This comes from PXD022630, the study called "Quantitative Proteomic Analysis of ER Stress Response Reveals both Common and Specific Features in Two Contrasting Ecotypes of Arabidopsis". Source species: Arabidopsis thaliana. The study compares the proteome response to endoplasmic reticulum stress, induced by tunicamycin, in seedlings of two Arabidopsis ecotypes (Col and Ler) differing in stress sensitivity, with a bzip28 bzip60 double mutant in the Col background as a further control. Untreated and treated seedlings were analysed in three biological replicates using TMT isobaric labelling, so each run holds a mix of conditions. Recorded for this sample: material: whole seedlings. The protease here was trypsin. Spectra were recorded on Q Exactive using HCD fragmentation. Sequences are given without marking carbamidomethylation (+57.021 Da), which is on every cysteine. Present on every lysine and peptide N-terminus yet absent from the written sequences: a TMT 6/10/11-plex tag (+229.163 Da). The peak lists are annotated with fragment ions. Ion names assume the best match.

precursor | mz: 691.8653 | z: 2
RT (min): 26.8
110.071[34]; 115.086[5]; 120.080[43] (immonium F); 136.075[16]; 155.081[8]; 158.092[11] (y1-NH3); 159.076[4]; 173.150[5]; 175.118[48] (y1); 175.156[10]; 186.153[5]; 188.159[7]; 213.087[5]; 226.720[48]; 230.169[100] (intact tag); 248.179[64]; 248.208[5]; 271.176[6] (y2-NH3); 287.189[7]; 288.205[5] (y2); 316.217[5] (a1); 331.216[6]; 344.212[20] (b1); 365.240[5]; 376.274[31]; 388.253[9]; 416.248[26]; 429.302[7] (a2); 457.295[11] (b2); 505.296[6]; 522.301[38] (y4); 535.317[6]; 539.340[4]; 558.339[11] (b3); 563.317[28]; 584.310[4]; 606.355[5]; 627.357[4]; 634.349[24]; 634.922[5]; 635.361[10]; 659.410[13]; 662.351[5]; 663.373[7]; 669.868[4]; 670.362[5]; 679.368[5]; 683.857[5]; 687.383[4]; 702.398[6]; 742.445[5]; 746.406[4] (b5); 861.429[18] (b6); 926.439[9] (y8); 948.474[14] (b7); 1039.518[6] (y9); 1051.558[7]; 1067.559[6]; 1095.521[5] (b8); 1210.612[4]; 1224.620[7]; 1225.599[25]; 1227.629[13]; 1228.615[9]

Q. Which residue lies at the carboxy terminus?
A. Arginine [R].

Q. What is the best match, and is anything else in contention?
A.
1) NITMGDSFIR 0.99

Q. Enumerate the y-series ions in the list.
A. y1, y2, y4, y8 and y9.

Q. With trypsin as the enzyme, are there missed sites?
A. None were missed.